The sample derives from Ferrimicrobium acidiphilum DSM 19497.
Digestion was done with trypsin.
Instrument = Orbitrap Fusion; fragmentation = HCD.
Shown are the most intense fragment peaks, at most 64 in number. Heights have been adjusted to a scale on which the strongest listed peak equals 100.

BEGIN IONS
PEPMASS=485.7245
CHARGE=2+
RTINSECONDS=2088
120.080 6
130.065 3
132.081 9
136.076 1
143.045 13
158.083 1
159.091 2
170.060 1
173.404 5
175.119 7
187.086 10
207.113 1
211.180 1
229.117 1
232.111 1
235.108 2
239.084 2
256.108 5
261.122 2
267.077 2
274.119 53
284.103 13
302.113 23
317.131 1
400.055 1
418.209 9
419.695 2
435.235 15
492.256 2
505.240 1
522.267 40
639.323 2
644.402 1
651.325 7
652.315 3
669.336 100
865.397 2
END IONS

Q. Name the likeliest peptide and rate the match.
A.
- DWFSPYR 99%

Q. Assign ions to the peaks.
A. 669.336 y5; 274.119 a2; 522.267 y4; 302.113 b2; 435.235 y3; 284.103 b2-H2O; 418.209 y3-NH3; 175.119 y1; 651.325 y5-H2O; 120.080 Imm-F; 652.315 y5-NH3; 419.695 y6-NH3^2; 159.091 Imm-W; 235.108 int. FS; 261.122 int. PY; 505.240 y4-NH3; 207.113 int. FS-CO; 136.076 Imm-Y

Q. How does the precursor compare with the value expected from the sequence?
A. Taking 485.7245 as the calculated m/z, the error equals 0.0 ppm.